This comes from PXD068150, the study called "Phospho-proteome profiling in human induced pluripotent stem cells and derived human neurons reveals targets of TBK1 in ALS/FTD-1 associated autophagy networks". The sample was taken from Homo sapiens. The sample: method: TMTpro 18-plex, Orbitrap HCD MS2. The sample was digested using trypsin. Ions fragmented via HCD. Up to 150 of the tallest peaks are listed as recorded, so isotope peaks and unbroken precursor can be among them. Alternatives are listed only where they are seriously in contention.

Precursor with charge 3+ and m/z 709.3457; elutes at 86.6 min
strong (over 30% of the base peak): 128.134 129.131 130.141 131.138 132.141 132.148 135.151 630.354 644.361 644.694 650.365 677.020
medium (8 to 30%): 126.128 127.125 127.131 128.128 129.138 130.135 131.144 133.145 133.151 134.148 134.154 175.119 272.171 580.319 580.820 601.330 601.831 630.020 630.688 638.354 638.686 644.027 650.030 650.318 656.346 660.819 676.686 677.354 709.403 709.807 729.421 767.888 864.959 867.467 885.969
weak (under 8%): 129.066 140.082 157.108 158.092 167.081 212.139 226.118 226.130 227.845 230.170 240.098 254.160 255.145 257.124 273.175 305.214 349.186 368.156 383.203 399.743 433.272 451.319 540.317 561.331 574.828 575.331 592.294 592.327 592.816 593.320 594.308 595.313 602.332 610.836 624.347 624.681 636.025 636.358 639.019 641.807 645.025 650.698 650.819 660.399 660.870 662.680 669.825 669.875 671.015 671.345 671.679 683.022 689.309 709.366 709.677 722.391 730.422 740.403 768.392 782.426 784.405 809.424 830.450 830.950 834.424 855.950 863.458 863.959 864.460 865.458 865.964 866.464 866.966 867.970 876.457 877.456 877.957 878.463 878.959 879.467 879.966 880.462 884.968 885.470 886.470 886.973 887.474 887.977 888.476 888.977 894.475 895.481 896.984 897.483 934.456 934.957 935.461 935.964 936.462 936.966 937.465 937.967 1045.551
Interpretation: [TMTpro]-QQVS[Phospho]PPRS[Phospho]PQREPR
Assignment confidence: confident
PTMs: a TMTpro tag on the N-terminus, phosphorylation on S4 and phosphorylation on S8
Precursor error: -0.1 ppm
Explained intensity: 45%
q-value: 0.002
Protein's organism: Homo sapiens
Order not fixed by the main ion series: P5-S8, P9-E12
Fragment ions:
reporter: 126.13
reporter: 127.13
reporter: 127.13
reporter: 128.13
reporter: 128.13
reporter: 129.13
reporter: 129.14
reporter: 130.14
reporter: 130.14
reporter: 131.14
reporter: 131.14
reporter: 132.14
reporter: 132.15
reporter: 133.15
reporter: 133.15
reporter: 134.15
reporter: 134.15
reporter: 135.15
y1-H2O: 157.11
y1-NH3: 158.09
y1: 175.12
y2-H2O: 254.16
y2-NH3: 255.15
y2: 272.17
y2 isotope: 273.18
whole tag: 305.21
y3-H2O: 383.20
b1: 433.27
b7-H3PO4²⁺: 540.32
b2: 561.33
y10-H3PO4²⁺: 601.33
y10-H3PO4²⁺ isotope: 601.83
y10-H3PO4²⁺ 2nd isotope: 602.33
y10-NH3²⁺: 641.81
y10²⁺: 650.32
y10²⁺ isotope: 650.82
b3: 660.40
precursor-H3PO4³⁺: 676.69
b4-H3PO4: 729.42
b4-H3PO4 isotope: 730.42
y6: 782.43